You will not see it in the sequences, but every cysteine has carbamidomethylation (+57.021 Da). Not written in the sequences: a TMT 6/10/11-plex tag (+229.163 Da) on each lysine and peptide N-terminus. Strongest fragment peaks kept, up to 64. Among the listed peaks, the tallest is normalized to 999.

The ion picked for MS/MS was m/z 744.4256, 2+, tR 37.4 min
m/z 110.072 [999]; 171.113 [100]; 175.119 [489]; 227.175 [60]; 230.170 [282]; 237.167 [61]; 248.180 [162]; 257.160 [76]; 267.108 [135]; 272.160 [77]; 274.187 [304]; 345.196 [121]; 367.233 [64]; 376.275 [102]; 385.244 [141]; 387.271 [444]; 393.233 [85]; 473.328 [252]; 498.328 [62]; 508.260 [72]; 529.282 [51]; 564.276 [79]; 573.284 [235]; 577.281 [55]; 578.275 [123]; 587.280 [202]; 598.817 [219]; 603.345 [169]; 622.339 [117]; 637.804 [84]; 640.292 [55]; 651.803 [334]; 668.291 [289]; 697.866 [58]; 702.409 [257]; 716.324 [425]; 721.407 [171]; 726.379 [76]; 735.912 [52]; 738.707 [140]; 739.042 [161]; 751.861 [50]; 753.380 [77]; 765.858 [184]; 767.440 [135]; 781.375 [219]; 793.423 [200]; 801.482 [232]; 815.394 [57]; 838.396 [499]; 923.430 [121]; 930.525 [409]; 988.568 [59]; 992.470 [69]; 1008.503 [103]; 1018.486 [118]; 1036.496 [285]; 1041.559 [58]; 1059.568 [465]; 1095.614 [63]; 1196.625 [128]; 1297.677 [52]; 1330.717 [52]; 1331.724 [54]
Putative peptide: YTQVPGLPEVR - good, 90%
Modifications: only the fixed ones | Chemical formula: C65[13C]4H111N16[15N]O19 | Theoretical neutral mass: 1486.8347 Da | Error: +1.3 ppm | Intensity explained: 16% | Bond coverage: 6 of 10 | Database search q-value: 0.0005 | Measured neutral mass: 1486.837 Da | Order taken from the database: T2-Q3, P5-L7, P8-E9
Peaks accounted for: 175.119 [y1], 274.187 [y2], 230.170 [tag ion], 721.407 [b4], 767.440 [y7], 622.339 [b3], 393.233 [b1], 257.160 [y2-NH3], 1095.614 [y10], 988.568 [b7], 735.912 [parent-NH3 2+]
Probable second peptide in the scan: DYCLGPTHEEVVTDLVR (3+, m/z 744.71): 387.271 [y3], 508.260 [b2], 603.345 [y5], 668.291 [b3], 702.409 [y6], 781.375 [b4], 801.482 [y7], 838.396 [b5], 930.525 [y8], 1036.496 [b7], 1059.568 [y9], 1196.625 [y10], 1297.677 [y11]

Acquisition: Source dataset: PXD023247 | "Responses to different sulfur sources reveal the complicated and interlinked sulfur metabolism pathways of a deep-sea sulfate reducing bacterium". organism=Oceanidesulfovibrio marinus. Recorded for this sample: run type: fraction series; strain: CS1; material: cells. Peptides were produced with trypsin as the protease. The instrument in this experiment was Q Exactive Plus; ions were fragmented by HCD.